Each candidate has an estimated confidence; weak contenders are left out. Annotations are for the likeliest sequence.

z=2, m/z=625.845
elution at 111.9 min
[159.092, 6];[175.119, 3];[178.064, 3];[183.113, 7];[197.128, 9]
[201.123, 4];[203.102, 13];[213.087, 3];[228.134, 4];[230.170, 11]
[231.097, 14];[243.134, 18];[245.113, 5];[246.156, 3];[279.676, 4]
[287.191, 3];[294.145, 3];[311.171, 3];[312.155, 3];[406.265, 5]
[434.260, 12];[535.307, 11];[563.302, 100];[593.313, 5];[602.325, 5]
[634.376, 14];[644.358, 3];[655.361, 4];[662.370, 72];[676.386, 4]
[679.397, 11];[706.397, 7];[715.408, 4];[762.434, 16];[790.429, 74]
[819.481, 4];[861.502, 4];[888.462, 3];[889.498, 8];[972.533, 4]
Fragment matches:
287.191 b1
434.260 b2
563.302 b3
662.370 b4
790.429 b5
889.498 b6
243.134 y2-H2O
644.358 b4-H2O
972.533 b7-H2O
406.265 a2
535.307 a3
634.376 a4
762.434 a5
861.502 a6
183.113 int(VT-H2O)
201.123 int(VT)
203.102 int(TE-CO)
213.087 int(TE-H2O)
228.134 int(VQ)
231.097 int(TE)
230.170 tag ion
Best hit: (+229.16)-GFEVQVTEL
Posterior probability: 0.99
Calculated mass: 1249.6757 Da | Matched intensity: 82% | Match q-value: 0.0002 | Source protein: Keratin, type I cytoskeletal 20 (Krt20, Q9D312) | Residues: 288-296 | Stretches of unproven order: T7-L9

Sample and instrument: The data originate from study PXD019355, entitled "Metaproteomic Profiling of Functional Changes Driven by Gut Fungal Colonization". Organism of origin: Mus musculus. Sample conditions: material: jejunal tissue. Protease: trypsin. MS2 spectra: HCD, acquired on Orbitrap Fusion Lumos.